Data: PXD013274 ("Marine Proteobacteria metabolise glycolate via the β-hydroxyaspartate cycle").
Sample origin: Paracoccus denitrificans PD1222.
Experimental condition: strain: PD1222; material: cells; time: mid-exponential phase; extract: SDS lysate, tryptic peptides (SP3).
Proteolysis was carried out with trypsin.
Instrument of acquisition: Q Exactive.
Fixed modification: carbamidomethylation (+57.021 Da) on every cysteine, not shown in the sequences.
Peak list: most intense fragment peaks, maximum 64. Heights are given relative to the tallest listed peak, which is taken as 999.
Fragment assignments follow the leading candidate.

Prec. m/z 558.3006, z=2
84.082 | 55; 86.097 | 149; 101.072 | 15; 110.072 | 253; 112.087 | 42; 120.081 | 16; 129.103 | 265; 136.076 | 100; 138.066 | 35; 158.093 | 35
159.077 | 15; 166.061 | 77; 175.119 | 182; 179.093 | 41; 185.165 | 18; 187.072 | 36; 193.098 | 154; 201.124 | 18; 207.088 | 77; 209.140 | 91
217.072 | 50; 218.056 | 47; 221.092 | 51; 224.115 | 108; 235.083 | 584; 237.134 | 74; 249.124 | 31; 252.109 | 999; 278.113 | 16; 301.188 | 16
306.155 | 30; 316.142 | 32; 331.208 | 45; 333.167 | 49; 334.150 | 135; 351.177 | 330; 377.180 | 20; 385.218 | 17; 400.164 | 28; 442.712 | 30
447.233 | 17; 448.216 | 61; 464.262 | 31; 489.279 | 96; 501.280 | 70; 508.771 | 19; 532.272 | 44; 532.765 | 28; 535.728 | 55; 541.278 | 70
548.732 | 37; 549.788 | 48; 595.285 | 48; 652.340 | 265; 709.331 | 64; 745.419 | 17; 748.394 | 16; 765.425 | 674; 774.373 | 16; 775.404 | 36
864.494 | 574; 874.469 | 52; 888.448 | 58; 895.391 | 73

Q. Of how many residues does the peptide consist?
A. 9 amino acid residues.

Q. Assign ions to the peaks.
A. y1 +R (175.119), y4 +SNL (489.279), y5 +Y (652.340), y6 +L (765.425), y7 +V (864.494), y8^2+ +H (501.280), b2 +NH (252.109), b3 +V (351.177), b4 +L (464.262), y1-NH3 (158.093), y3-NH3 (385.218), y6-NH3 (748.394), b2-NH3 (235.083), b3-H2O (333.167), b3-NH3 (334.150), b4-NH3 (447.233), a2 (224.115), p-NH3^2+ (549.788), int(HV-CO) (209.140), int(HV) (237.134), Imm-L/I (86.097), Imm-H (110.072), Imm-R-NH3 (112.087), Imm-Y (136.076)

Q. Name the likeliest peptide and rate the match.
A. NHVLYSNLR
Assignment confidence: 0.99
Lower-ranked matches: none close
Probable co-eluting peptide: GYGENFASDR (2+), giving b2 (221.092), b3 (278.113), y3 (377.180), y4 (448.216), y5 (595.285), y6 (709.331), y8 (895.391)